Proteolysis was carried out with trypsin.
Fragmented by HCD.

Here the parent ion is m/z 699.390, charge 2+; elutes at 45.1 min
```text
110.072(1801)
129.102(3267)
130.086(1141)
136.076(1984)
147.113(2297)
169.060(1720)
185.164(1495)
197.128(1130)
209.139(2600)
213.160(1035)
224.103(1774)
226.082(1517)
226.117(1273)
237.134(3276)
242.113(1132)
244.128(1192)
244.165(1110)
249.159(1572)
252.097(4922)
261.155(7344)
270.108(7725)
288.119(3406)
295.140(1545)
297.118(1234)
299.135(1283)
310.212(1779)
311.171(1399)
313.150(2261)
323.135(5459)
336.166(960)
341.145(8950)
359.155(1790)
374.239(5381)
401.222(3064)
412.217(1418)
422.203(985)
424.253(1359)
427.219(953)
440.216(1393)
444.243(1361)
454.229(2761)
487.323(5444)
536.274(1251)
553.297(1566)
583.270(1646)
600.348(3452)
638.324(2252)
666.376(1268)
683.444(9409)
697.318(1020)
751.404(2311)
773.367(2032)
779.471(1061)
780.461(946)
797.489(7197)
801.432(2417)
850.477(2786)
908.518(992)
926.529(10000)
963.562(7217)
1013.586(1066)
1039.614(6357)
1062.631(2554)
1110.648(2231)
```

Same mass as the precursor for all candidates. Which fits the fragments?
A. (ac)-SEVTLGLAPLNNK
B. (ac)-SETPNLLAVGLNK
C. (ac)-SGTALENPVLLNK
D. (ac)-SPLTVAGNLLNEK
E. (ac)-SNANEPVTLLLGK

(ac)-SGTALENPVLLNK, candidate C. b and y ions matched in the spectrum: 2 for A, 3 for B, 11 for C, 1 for D and 1 for E.

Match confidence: 90%
Fragment assignments:
129.10 → y1-H2O
130.09 → y1-NH3
147.11 → y1
169.06 → b2-H2O
185.16 → int. VL-CO
197.13 → int. PV
213.16 → int. VL
244.13 → y2-NH3
261.16 → y2
270.11 → b3-H2O
288.12 → b3
310.21 → int. PVL
311.17 → int. NPV
341.15 → b4-H2O
359.16 → b4
374.24 → y3
424.25 → int. NPVL
440.22 → int. ENPV
454.23 → b5-H2O
487.32 → y4
583.27 → b6-H2O
683.44 → y6
697.32 → b7-H2O
780.46 → y7-NH3
797.49 → y7
908.52 → y8-H2O
926.53 → y8
1039.61 → y9
1110.65 → y10